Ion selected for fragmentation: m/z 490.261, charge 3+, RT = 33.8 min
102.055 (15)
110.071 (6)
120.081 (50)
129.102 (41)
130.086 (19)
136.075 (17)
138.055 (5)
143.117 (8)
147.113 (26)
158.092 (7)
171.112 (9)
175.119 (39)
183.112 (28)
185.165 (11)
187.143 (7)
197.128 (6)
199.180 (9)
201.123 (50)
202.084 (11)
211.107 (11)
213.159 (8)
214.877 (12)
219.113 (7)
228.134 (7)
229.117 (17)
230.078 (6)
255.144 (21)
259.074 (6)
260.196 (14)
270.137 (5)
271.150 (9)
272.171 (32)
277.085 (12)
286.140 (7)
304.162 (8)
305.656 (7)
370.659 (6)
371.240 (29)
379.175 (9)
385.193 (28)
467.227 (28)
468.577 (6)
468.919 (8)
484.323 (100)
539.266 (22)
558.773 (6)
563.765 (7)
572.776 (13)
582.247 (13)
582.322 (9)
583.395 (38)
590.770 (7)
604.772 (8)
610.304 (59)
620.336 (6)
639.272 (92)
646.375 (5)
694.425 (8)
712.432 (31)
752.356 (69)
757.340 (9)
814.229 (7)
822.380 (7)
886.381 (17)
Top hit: NRNPGAM[Oxidation]EVIVPR 0.99
Modified residues: oxidation on M7
Molecular formula: C61H105N21O19S
Calculated monoisotopic mass: 1467.7616 Da
Protein match: Myosin motor domain-containing protein (PANT1444_LOCUS8416, A0A7S0HLT6)
Order not fixed by the main ion series: N1-R2, P4-G5
Matched peaks: 175.119 y1 +R; 272.171 y2 +P; 371.240 y3 +V; 484.323 y4 +I; 583.395 y5 +V; 712.432 y6 +E; 271.150 b2 +NR; 385.193 b3 +N; 539.266 b5 +PG; 270.137 b5(2+); 610.304 b6 +A; 305.656 b6(2+); 757.340 b7 +M[Oxidation]; 379.175 b7(2+); 886.381 b8 +E; 158.092 y1-NH3; 255.144 y2-NH3; 694.425 y6-H2O; 370.659 b7-NH3(2+); 822.380 b8-CH4SO; 102.055 Imm-E

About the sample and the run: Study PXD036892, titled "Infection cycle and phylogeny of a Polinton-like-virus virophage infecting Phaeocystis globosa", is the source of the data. Conditions of this sample: method: Q Exactive HF. Proteolytic enzyme: trypsin. The spectra were recorded with HCD fragmentation.